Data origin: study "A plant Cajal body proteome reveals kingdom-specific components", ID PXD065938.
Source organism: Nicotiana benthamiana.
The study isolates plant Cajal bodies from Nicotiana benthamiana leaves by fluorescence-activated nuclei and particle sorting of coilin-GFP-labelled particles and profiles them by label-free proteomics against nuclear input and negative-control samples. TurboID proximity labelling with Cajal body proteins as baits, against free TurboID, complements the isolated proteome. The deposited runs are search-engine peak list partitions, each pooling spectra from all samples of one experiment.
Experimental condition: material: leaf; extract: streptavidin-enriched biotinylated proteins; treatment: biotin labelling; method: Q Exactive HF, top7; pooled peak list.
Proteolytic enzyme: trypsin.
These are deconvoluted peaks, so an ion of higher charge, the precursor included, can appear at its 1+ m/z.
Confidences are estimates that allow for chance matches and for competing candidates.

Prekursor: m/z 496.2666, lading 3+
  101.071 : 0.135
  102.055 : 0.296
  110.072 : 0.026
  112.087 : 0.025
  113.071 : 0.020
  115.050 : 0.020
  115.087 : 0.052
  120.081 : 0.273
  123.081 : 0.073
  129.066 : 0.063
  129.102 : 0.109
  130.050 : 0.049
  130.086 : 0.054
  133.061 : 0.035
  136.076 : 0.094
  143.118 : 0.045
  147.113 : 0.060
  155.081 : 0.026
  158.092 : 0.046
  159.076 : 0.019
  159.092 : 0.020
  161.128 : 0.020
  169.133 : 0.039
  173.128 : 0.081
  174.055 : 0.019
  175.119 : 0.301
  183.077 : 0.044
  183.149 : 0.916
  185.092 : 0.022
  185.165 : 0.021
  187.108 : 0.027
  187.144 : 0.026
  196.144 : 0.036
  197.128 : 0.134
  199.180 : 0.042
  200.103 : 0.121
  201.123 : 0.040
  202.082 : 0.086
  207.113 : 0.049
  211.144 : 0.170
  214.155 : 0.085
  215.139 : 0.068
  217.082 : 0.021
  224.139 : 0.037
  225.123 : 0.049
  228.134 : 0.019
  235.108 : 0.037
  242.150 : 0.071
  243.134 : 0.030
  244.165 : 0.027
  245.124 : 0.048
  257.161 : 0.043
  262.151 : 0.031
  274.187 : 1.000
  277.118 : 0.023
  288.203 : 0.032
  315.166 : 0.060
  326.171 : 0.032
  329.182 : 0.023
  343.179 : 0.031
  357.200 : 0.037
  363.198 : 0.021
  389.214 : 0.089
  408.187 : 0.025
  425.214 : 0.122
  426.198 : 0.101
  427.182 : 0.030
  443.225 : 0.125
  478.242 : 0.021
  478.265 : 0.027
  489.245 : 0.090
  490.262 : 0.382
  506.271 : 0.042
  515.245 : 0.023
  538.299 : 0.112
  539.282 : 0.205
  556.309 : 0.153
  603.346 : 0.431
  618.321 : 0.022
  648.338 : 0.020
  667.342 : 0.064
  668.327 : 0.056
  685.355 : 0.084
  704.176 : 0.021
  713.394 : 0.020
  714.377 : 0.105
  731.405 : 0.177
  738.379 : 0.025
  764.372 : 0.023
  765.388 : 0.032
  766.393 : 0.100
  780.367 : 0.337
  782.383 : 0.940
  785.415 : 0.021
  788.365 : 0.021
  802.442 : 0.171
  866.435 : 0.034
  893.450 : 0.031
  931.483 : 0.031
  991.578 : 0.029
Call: QISNLEAQITDVR, 0.99
Modifications: none
Monoisotopic mass: 1485.7787 Da
Share of listed intensity explained: 54%
Bonds covered: 11 of 12
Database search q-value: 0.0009
Protein match: Keratin, type I cytoskeletal 9 (KRT9, P35527)
Peak identities: [(101.07, "a1"), (102.06, "imm. E"), (112.09, "imm. R-17"), (158.09, "y1-17"), (173.13, "int. IS-28"), (175.12, "y1"), (187.14, "int. IT-28"), (197.13, "int. IT-18"), (200.10, "int. AQ"), (201.12, "int. IS"), (202.08, "int. SN"), (214.16, "a2"), (215.14, "int. IT"), (217.08, "int. TD"), (224.14, "b2-18"), (225.12, "b2-17"), (228.13, "int. NL"), (242.15, "b2"), (243.13, "int. LE"), (257.16, "y2-17"), (274.19, "y2"), (315.17, "int. ISN"), (329.18, "b3"), (357.20, "y6-18^2"), (389.21, "y3"), (425.21, "b4-18"), (426.20, "b4-17"), (443.23, "b4"), (490.26, "y4"), (538.30, "b5-18"), (539.28, "b5-17"), (556.31, "b5"), (603.35, "y5"), (667.34, "b6-18"), (668.33, "b6-17"), (685.36, "b6"), (713.39, "y6-18"), (714.38, "y6-17"), (731.41, "y6"), (738.38, "b7-18"), (785.42, "y7-17"), (802.44, "y7"), (866.44, "b8-18"), (931.48, "y8")]